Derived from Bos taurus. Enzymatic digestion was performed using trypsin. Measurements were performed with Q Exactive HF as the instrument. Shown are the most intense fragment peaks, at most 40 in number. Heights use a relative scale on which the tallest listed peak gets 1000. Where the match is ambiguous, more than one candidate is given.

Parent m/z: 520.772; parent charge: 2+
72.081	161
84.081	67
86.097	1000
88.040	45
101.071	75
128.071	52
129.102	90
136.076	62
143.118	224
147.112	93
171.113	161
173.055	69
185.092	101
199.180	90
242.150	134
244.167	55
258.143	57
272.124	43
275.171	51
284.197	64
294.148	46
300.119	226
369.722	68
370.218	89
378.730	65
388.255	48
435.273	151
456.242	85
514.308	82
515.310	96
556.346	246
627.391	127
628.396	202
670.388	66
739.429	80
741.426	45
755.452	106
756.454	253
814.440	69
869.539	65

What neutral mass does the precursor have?
In daltons, 1039.529, from (m/z − 1.00728) × 2.

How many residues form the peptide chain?
The peptide has 10 residues.

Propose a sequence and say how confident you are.
[+27.9949]-VGDANPALQK (prob. 85%)

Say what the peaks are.
imm(L/I)	86.097
y5	556.346
b3	300.119
imm(V)	72.081
internal LQ	242.150
b2	185.092
y1	147.112
y1-H2O	129.102
imm(Q)	101.071
internal GD	173.055
imm(K-NH3)	84.081
y6	670.388
y2-NH3	258.143
b1	128.071
y2	275.171
y3	388.255
imm(D)	88.040
y7	741.426
a3	272.124

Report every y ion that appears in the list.
y1, y2, y3, y5, y6 and y7.

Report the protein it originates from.
Carbonic anhydrase 2 (CA2, P00921), residues 149 to 158.

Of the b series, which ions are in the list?
b1, b2 and b3.